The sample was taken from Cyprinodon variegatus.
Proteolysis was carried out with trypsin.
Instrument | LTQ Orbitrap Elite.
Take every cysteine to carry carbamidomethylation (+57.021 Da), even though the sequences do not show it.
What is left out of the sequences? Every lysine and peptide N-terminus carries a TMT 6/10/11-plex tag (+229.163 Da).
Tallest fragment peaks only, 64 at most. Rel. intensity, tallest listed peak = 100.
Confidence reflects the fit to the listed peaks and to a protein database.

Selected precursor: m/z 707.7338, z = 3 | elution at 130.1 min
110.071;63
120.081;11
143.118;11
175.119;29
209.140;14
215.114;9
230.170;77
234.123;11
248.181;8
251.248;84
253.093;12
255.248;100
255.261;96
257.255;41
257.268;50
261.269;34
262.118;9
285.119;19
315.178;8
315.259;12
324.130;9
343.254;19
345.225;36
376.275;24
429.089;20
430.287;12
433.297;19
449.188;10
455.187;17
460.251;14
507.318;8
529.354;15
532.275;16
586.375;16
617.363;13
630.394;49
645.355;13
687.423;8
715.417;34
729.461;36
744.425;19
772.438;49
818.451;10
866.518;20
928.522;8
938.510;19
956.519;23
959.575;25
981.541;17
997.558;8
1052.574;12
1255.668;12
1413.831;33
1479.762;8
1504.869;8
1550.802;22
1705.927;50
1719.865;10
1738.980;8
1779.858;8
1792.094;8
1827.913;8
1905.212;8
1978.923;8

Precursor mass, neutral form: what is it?
M = (m/z − 1.00728) × 3 = 2120.180 Da.

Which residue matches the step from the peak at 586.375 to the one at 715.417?
Here the gap is 129.042, a match for glutamate (E) with its residue mass of 129.043.

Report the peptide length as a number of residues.
Its length is 19 residues.

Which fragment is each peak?
175.119 y1 +R, 345.225 y3 +IG, 630.394 y6 +ALT, 729.461 y7 +V, 866.518 y8 +H, 981.541 y9 +D, 1052.574 y10 +A, 343.254 b1 +L, 430.287 b2 +S, 529.354 b3 +V, 586.375 b4 +G, 715.417 b5 +E, 772.438 b6 +G, 956.519 b8 +PS, 1255.668 b11 +LAD, 215.114 y2-NH3, 938.510 b8-H2O, 315.259 a1, 687.423 a5, 928.522 a8, 324.130 internal-ADH, 110.071 imm H, 230.170 cleaved tag

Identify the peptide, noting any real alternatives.
LSVGEGPSLADHVALTIGR
How sure: very high

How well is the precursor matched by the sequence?
Calculated m/z: 707.7337; error: +0.1 ppm.